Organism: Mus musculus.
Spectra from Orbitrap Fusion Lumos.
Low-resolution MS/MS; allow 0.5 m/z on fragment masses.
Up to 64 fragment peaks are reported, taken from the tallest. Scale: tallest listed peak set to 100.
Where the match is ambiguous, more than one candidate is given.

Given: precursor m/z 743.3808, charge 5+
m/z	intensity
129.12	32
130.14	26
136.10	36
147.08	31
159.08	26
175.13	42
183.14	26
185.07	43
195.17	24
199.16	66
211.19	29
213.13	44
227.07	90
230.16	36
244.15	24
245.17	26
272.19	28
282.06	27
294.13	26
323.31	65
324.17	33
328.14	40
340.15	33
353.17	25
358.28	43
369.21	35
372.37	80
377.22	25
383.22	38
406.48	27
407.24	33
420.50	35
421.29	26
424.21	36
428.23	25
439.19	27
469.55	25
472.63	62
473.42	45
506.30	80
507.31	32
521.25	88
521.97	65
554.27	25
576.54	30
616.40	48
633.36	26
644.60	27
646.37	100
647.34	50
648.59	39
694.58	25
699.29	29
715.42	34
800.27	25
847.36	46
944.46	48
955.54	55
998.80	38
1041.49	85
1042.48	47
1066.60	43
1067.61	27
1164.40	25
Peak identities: y1 (175.13), y2 (272.19), y3 (369.21), y3²⁺ (185.07), y4 (506.30), y7 (847.36), y7²⁺ (424.21), y8 (944.46), y9 (1041.49), y9²⁺ (521.25), y18²⁺ (998.80), b2 (227.07), b3 (383.22), b6-H3PO4 (646.37), b7-H3PO4²⁺ (372.37), b10-H3PO4 (1066.60), a2 (199.16), b9-H3PO4²⁺ or b8²⁺ (469.55), y4+i (507.31), b6-H3PO4+i (647.34), y9+i (1042.48), b10-H3PO4+i (1067.61)
Top hit: LLRPPS[+79.9663]PPPEPETPEPPKPPVPLEPPPEDHPPR, 95%
Modifications: phosphorylation on S6
Monoisotopic mass: 3711.8702 Da
From protein: Histone-lysine N-methyltransferase SETD1B (Setd1b, Q8CFT2)
Location: 1349-1381
Residues the ladder does not order: P4-E15, P16-E24, P27-D29